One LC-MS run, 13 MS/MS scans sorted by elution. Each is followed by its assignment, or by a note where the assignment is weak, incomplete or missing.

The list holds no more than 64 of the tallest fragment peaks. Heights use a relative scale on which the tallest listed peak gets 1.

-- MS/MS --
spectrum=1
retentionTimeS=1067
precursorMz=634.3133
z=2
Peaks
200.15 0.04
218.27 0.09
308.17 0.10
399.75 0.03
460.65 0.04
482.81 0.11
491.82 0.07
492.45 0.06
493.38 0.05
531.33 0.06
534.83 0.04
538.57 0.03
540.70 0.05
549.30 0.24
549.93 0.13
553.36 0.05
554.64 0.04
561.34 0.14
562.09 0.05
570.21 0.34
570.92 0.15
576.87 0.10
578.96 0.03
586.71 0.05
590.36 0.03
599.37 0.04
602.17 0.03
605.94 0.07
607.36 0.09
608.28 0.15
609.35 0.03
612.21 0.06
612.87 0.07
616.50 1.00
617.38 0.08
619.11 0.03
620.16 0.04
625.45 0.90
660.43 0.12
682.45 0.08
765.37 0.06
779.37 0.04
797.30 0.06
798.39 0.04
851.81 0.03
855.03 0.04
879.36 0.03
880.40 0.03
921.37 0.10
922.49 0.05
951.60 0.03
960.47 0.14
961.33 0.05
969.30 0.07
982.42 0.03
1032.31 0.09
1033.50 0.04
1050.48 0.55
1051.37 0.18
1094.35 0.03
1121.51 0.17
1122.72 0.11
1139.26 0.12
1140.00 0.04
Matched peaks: 200.15: y2-H2O; 218.27: y2; 308.17: b3; 531.33: y5; 549.30: y10++; 561.34: b11++; 590.36: b6-H2O; 605.94: y11++; 608.28: b6; 609.35: b6 13C; 625.45: p-H2O++; 660.43: y6; 921.37: b9; 922.49: b9 13C; 960.47: y9; 961.33: y9 13C; 1050.48: b10; 1051.37: b10 13C; 1121.51: b11
Putative peptide: GIDGKDEAIEAK, carrying a sodium ion in place of a proton (+21.982 Da) at an undetermined site (90%)

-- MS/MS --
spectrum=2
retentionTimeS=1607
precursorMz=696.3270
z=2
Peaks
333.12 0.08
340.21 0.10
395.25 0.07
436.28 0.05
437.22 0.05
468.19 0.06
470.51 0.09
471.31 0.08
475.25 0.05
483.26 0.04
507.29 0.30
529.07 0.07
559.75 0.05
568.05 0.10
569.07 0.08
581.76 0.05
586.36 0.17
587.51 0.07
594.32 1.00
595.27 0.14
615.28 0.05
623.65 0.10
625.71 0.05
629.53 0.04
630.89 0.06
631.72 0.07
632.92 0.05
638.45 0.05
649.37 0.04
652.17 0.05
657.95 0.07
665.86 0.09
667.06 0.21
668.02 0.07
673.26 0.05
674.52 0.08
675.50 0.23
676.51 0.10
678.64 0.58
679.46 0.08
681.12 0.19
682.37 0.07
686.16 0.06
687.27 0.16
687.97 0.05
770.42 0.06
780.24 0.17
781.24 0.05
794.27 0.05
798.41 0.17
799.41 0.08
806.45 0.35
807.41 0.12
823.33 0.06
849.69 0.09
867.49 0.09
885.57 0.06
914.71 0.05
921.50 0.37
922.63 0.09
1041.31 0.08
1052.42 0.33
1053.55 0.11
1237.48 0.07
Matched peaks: 333.12: y3; 340.21: b5; 507.29: y4; 586.36: b7; 587.51: b7 13C; 594.32: y5; 595.27: y5 13C; 687.27: p-H2O++; 770.42: a9; 798.41: b9; 799.41: b9 13C; 806.45: y7; 807.41: y7 13C; 867.49: b10-H2O; 885.57: b10; 921.50: y8; 922.63: y8 13C; 1052.42: y9; 1053.55: y9 13C
Putative peptide: GPGGAMDLVSC[+71.0371]GTR (90%)
Calculated monoisotopic mass: 1390.6333 Da

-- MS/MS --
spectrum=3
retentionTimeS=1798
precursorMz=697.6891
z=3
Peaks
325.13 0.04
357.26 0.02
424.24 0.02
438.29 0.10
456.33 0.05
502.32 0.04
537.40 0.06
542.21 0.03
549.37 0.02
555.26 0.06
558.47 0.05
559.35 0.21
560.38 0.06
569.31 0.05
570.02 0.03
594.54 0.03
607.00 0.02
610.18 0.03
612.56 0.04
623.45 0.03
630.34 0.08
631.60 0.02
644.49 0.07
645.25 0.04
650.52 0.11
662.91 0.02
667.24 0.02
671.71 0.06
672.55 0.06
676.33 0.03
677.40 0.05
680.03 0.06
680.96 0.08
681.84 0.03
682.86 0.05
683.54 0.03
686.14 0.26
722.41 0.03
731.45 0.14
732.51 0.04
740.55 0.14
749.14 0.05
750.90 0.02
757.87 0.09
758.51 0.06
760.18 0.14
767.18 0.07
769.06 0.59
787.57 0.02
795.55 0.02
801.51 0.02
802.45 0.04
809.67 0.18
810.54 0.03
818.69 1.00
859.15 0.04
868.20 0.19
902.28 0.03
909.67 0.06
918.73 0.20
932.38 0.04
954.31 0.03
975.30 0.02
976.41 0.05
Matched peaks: 357.26: b4; 438.29: b5-H2O; 456.33: b5; 502.32: y4; 555.26: b6; 558.47: y11++; 559.35: y5; 560.38: y5 13C; 630.34: y6; 740.55: y14++; 757.87: b16-H2O++; 760.18: y15-H2O++ or y15-NH3++; 769.06: y15++; 802.45: y8; 809.67: y16-H2O++; 818.69: y16++; 868.20: y17++; 918.73: y18++; 976.41: b10
Putative peptide: AALTVVGDNLPDTATAGNVNR with a sodium ion in place of a proton (+21.982 Da) (unlocalised) (90%)

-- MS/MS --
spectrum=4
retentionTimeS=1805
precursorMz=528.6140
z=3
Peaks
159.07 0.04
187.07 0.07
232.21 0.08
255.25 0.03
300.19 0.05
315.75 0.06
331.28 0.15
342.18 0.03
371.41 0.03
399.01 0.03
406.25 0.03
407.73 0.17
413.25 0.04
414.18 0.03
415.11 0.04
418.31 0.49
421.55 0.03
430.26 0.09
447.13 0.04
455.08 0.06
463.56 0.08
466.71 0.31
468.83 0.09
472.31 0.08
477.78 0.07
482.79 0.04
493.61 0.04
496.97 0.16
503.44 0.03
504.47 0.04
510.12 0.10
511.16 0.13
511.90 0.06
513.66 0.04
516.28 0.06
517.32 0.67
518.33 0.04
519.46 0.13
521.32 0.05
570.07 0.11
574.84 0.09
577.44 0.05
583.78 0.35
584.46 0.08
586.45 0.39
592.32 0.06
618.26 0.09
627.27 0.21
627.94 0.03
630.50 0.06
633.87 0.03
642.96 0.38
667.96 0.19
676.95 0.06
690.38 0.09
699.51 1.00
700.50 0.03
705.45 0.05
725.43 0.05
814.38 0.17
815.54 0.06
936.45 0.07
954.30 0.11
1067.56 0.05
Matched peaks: nothing assigned
Putative peptide: unknown

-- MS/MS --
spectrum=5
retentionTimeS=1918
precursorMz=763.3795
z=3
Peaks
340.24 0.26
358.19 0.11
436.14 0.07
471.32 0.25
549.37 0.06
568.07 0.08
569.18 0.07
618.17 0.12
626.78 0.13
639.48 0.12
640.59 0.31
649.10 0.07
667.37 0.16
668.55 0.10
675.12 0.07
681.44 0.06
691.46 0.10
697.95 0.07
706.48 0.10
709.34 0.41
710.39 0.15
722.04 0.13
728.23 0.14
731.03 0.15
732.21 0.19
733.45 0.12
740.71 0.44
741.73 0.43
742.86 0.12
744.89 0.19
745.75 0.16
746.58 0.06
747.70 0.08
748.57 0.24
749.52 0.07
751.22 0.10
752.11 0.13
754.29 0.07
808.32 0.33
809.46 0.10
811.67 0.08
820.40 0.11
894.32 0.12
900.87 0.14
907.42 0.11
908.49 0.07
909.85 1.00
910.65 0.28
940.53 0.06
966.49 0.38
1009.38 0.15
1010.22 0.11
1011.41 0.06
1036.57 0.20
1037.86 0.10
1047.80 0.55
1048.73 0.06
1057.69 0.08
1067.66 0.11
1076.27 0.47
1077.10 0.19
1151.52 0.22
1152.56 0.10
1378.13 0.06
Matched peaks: 340.24: b3-H2O; 358.19: b3; 471.32: b4; 626.78: b11++; 640.59: y10++; 667.37: b6; 691.46: b12++ or y5-H2O; 697.95: y11++; 709.34: y5; 710.39: y5 13C; 740.71: b13++; 808.32: y6; 809.46: y6 13C; 811.67: y13++; 894.32: b8; 907.42: y7; 908.49: y7 13C; 909.85: y15++; 1009.38: b9; 1010.22: b9 13C; 1036.57: y8; 1047.80: y17++; 1057.69: b18++; 1076.27: y18++; 1151.52: y9; 1152.56: y9 13C
Putative peptide: HGYLPVLNDKDEVVC[+71.0371]LC[+57.0215]SR (70%)

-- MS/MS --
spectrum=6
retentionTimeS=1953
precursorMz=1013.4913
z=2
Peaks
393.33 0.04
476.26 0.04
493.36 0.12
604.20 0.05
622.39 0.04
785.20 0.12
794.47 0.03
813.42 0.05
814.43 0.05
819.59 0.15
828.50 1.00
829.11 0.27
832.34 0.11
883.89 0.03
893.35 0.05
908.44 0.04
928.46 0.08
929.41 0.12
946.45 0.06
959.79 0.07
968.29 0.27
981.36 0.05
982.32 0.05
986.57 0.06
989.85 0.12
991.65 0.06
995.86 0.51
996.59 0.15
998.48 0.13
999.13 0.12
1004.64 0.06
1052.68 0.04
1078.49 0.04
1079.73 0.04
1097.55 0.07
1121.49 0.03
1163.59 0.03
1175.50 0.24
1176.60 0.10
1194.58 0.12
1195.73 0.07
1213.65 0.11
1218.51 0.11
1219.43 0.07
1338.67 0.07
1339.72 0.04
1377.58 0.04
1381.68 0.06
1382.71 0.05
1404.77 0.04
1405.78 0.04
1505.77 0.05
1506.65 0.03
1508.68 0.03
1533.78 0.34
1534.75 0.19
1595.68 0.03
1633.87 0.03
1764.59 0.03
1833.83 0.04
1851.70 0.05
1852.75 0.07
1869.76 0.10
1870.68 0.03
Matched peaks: 393.33: b4; 476.26: y4-NH3; 493.36: y4; 604.20: y5-H2O; 813.42: b8; 814.43: y7-H2O; 832.34: y7; 883.89: y16-H2O++; 928.46: y8-H2O or y17++; 929.41: y8-NH3; 946.45: y8; 981.36: b10; 1004.64: p-H2O++; 1194.58: b12; 1213.65: y11; 1404.77: b14; 1405.78: b14 13C; 1505.77: a15; 1533.78: b15; 1534.75: b15 13C; 1633.87: y15; 1833.83: b18-H2O
Putative peptide: AVAESGIYPAVNPLEC[+57.0215]ASR + a sodium ion in place of a proton (+21.982 Da) (site open) (90%)

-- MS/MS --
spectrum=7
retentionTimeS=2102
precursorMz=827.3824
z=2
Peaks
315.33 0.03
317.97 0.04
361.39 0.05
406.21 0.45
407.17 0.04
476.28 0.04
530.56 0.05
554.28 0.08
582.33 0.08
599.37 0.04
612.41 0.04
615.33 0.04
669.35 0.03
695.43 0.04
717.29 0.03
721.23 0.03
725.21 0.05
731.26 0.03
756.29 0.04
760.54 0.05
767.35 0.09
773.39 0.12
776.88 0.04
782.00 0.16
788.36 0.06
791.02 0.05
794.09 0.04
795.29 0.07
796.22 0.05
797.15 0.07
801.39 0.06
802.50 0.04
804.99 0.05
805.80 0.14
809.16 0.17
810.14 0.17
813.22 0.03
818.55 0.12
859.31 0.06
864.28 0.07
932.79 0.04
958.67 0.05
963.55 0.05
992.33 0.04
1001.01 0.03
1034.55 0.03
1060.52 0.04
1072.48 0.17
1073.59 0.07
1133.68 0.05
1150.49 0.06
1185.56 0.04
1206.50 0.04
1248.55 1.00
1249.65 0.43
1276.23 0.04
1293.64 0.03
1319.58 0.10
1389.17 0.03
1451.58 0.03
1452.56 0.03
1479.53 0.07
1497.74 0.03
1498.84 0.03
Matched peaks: 406.21: y3; 407.17: y3 13C; 554.28: a4; 582.33: b4; 612.41: y11++; 767.35: a6; 795.29: b6; 796.22: b6 13C; 818.55: p-H2O++; 859.31: y8; 963.55: b8; 1072.48: y10; 1073.59: y10 13C; 1133.68: b10; 1206.50: y11-NH3; 1248.55: b11; 1249.65: b11 13C; 1319.58: b12; 1451.58: a13; 1479.53: b13
Putative peptide: WMLENVPAVADAC[+57.0215]R plus a sodium ion in place of a proton (+21.982 Da), site not determined (90%)

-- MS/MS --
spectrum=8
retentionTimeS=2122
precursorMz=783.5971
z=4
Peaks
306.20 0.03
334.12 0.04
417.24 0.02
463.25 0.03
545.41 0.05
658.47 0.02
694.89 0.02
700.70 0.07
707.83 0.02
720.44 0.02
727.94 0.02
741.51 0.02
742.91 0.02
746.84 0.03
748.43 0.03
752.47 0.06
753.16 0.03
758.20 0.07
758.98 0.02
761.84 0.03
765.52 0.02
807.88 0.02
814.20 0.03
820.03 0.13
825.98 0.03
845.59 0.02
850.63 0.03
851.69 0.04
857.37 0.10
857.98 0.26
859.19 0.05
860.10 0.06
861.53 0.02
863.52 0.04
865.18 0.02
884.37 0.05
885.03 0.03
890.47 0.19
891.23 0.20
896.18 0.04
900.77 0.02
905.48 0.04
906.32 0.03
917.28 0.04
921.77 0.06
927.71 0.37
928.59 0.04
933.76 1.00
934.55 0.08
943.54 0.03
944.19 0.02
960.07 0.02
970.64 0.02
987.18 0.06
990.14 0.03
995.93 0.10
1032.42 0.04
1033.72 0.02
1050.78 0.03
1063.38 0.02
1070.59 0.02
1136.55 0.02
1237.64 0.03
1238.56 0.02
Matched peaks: 306.20: a2; 334.12: b2; 417.24: y3; 463.25: b3; 545.41: y4; 820.03: y22+++; 825.98: b14++; 857.37: y23+++; 890.47: y24+++; 927.71: y25-H2O+++ or y25-NH3+++; 933.76: y25+++; 995.93: y26+++; 1032.42: y9; 1063.38: y19++; 1136.55: b20++; 1237.64: b22++
Putative peptide: FWEVISDEHGVDPTGTYQGDSDLQLER + a calcium ion in place of two protons (+37.947 Da) (site open) (90%)

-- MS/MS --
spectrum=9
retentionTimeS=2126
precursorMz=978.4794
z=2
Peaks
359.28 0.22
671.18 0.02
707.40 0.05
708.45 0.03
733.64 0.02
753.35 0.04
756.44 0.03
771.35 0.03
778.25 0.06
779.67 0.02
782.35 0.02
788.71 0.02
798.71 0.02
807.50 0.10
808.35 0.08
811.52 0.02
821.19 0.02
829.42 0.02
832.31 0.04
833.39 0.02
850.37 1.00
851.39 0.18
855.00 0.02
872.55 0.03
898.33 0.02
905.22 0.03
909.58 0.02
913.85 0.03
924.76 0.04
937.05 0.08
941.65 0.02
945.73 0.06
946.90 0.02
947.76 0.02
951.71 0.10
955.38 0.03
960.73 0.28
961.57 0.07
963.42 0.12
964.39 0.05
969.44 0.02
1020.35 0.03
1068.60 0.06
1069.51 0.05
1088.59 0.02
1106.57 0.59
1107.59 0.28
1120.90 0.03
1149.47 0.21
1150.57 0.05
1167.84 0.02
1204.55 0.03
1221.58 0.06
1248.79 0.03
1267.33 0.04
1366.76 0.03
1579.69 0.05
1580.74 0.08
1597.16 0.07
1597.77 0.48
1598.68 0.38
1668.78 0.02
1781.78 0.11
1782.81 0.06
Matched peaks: 359.28: y3; 807.50: y7; 829.42: y15++; 832.31: b8-H2O; 850.37: b8; 851.39: b8 13C; 963.42: b9; 964.39: b9 13C; 1020.35: b10; 1088.59: y10-H2O; 1106.57: y10; 1107.59: y10 13C; 1149.47: b11; 1150.57: b11 13C; 1579.69: b15-H2O; 1580.74: b15-NH3; 1597.77: b15; 1598.68: b15 13C; 1668.78: b16; 1781.78: b17; 1782.81: b17 13C
Putative peptide: GLQQSAQDIGEVSFDAIR with a sodium ion in place of a proton (+21.982 Da) (unlocalised) (90%)

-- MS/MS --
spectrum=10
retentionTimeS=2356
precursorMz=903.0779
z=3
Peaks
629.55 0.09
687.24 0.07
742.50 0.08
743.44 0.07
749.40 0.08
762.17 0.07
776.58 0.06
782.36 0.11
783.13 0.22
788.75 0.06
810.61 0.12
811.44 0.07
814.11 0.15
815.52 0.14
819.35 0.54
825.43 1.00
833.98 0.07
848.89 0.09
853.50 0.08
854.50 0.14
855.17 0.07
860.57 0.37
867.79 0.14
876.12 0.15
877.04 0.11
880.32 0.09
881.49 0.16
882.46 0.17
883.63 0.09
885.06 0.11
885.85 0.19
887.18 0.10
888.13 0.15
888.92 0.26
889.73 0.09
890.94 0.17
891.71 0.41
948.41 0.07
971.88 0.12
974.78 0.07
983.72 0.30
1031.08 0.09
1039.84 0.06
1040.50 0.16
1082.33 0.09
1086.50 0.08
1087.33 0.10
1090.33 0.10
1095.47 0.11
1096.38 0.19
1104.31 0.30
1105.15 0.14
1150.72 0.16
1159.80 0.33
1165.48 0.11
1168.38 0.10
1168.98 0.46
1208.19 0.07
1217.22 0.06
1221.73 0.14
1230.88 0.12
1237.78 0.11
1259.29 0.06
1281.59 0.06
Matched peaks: nothing assigned
Putative peptide: unassigned

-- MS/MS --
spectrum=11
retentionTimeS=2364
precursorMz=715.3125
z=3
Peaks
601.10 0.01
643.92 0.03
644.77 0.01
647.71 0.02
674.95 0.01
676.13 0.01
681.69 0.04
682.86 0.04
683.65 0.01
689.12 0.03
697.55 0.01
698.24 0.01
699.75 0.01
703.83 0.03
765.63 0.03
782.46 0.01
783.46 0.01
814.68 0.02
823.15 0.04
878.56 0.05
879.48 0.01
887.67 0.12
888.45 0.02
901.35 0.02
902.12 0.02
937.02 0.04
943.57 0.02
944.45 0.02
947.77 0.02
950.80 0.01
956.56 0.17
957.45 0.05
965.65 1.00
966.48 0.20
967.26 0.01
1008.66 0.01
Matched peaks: 689.12: y13++; 765.63: y14++; 823.15: y15++; 887.67: y16++; 937.02: y17++; 943.57: y9; 956.56: y18-H2O++; 965.65: y18++
Putative peptide: TIGVEDDAFNTFFSETGAGK plus a calcium ion in place of two protons (+37.947 Da), site not determined (40%)

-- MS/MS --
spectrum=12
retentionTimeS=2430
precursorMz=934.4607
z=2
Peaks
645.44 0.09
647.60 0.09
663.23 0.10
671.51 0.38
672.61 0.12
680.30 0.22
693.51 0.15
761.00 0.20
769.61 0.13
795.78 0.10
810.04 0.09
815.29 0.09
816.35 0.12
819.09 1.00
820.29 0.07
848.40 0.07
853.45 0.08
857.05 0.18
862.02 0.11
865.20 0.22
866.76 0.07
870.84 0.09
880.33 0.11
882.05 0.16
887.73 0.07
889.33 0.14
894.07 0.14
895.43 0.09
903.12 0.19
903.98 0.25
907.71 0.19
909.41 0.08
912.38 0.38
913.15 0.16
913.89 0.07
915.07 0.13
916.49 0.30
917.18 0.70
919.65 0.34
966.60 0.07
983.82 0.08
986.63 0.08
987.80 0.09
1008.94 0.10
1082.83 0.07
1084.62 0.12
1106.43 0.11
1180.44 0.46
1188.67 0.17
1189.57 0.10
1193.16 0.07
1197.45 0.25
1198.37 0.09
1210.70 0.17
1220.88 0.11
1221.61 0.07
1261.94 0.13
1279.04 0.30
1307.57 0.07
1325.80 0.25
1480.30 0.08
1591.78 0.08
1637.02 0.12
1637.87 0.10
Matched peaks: 671.51: y7; 672.61: y7 13C; 680.30: b6; 819.09: y16++; 887.73: y9; 986.63: y10; 1084.62: y11-NH3; 1188.67: y12; 1189.57: y12 13C; 1197.45: b11; 1198.37: b11 13C; 1307.57: y13-H2O; 1325.80: y13; 1591.78: b16-NH3
Putative peptide: C[+57.0215]APTLDSDVTDALVGALK with a sodium ion in place of a proton (+21.982 Da); the site is not settled (40%)

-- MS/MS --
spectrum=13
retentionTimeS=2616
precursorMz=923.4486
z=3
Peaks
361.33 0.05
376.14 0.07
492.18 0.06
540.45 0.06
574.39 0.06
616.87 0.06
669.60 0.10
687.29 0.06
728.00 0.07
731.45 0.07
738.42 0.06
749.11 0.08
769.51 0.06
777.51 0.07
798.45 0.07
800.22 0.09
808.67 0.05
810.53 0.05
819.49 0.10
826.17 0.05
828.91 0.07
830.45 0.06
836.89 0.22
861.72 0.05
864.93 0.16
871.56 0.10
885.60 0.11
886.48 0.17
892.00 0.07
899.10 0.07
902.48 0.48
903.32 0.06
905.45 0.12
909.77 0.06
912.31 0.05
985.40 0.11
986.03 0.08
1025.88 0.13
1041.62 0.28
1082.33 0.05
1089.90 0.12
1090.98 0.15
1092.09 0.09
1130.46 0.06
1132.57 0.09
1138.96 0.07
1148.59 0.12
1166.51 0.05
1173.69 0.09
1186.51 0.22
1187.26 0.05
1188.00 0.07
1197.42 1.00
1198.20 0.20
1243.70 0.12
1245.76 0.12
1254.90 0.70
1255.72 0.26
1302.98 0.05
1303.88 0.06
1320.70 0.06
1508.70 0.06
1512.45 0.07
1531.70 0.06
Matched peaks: 361.33: y3; 376.14: b3; 492.18: y4; 687.29: b6; 769.51: b13++; 800.22: b7; 836.89: y22+++; 892.00: y15++; 985.40: y17++; 1025.88: b18++; 1041.62: y18++; 1090.98: y19++; 1132.57: y10; 1138.96: b20++; 1148.59: y20++; 1197.42: y21++; 1245.76: y22-H2O++; 1254.90: y22++; 1508.70: y13
Putative peptide: IM[+15.9949]DPDVISVDHYNVAQDVVQMLTK and a sodium ion in place of a proton (+21.982 Da), position not fixed by the fragments (90%)

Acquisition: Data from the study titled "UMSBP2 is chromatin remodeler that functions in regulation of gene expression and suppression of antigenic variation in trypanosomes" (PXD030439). Taxon: Trypanosoma brucei. Sample details: material: cell lysate; treatment: affinity pull-down with TbUMSBP2 bait; extract: high-salt eluate, SDS-PAGE gel band, tryptic digest. Peptides were produced with trypsin as the protease. Spectra from LTQ Orbitrap, fragmentation method CID. Fragments were measured at unit resolution, so match them within 0.5 m/z.